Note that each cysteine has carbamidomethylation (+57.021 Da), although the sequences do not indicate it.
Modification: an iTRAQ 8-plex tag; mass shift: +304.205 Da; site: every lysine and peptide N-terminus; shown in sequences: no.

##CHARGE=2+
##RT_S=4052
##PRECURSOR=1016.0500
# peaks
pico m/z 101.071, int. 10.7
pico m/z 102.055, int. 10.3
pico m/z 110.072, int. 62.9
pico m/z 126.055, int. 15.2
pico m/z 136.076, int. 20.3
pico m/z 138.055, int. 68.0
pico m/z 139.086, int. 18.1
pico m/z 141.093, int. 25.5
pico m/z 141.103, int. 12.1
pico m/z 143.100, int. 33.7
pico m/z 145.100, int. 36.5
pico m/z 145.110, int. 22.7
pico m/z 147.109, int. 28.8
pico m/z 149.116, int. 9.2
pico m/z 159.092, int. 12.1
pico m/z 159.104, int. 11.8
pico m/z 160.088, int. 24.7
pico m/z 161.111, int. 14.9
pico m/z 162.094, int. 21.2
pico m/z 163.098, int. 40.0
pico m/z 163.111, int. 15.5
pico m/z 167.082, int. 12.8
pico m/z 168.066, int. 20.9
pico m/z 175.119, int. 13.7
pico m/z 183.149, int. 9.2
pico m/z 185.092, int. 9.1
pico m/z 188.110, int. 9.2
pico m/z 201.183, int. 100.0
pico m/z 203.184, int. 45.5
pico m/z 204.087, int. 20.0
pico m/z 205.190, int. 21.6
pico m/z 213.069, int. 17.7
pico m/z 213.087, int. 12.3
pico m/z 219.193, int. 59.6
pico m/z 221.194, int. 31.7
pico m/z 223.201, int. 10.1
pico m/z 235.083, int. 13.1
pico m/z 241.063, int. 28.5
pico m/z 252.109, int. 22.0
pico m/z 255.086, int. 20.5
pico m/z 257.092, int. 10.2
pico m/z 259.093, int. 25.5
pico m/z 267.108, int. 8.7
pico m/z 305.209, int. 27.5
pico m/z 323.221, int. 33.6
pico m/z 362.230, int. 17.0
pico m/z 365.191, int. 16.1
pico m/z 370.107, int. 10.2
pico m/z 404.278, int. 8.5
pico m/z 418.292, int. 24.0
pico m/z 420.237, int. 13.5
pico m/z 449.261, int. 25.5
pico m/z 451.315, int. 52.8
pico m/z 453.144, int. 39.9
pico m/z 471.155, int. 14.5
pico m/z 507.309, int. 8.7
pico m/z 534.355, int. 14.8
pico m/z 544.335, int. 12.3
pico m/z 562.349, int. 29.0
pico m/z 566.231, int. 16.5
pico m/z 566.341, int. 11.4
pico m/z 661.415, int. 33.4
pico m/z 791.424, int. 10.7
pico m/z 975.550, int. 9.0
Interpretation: GSIVWQEVFDDK
Certainty: good
Molecular formula: C79[13C]14H143N21[15N]2O27 | Bond coverage: 7 of 11 | Source protein: Beta-hexosaminidase subunit beta (HEXB, P07686) | Residues: 401-412 | Stretches of unproven order: W5-Q6, E7-D10
Interpreted peaks: 451.315 -> y1; 661.415 -> b4; 562.349 -> b3; 305.209 -> cleaved tag; 449.261 -> b2; 362.230 -> b1; 534.355 -> a3; 544.335 -> b3-18; 159.092 -> imm. W; 566.341 -> y2; 101.071 -> imm. Q; 102.055 -> imm. E; 975.550 -> b6

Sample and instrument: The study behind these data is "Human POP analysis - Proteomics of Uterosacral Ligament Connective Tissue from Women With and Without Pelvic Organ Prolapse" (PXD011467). Material from Homo sapiens was analysed. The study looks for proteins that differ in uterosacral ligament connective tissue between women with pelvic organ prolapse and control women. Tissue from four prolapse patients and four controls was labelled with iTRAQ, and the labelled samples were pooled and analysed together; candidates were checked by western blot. Sample details: material: uterosacral ligament connective tissue. enzyme=trypsin. Mass spectrometer: Q Exactive.